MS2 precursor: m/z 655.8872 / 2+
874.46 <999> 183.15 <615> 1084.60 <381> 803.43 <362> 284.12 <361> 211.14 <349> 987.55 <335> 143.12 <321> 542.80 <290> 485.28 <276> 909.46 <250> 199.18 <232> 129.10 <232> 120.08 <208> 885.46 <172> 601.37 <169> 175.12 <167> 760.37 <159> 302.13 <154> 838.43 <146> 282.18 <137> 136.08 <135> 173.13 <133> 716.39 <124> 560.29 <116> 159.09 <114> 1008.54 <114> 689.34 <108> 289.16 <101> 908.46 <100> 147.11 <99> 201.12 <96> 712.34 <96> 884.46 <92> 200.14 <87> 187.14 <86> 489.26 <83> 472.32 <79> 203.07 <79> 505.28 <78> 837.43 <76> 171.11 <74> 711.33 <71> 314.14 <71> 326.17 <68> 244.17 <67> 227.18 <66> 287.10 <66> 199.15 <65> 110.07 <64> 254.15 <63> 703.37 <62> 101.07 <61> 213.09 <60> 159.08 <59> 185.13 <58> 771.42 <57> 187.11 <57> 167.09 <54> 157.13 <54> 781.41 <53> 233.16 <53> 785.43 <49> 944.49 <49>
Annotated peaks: y1 +R at 175.12, y4 +ALI at 472.32, y5 +E at 601.37, y6 +D at 716.39, y7 +S at 803.43, y8 +A at 874.46, y9 +L at 987.55, y10 +P at 1084.60, y10++ at 542.80, b2 +LL at 227.18, a2 at 199.18, int. PLA at 282.18
Hits: {"LLPLASDEALIR": "almost certain, 99%"}
Modified residues: none | Elemental formula: C59H103N15O18 | Theoretical neutral mass: 1309.7606 Da | Matched intensity: 34% | Backbone bonds with an ion: 8 of 11 | Protein match: Alpha-1,4 glucan phosphorylase (PYGB, F6ZD04) | Protein positions: 522-533 | Protein's organism: Equus caballus | Precursor neutral mass: 1309.760 Da

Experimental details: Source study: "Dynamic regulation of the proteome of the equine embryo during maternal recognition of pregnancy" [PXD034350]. The analysed material came from Equus caballus. Sample details: material: embryo (conceptus). Cleavage enzyme: trypsin. Mass spectrometer Q Exactive HF, fragmentation HCD.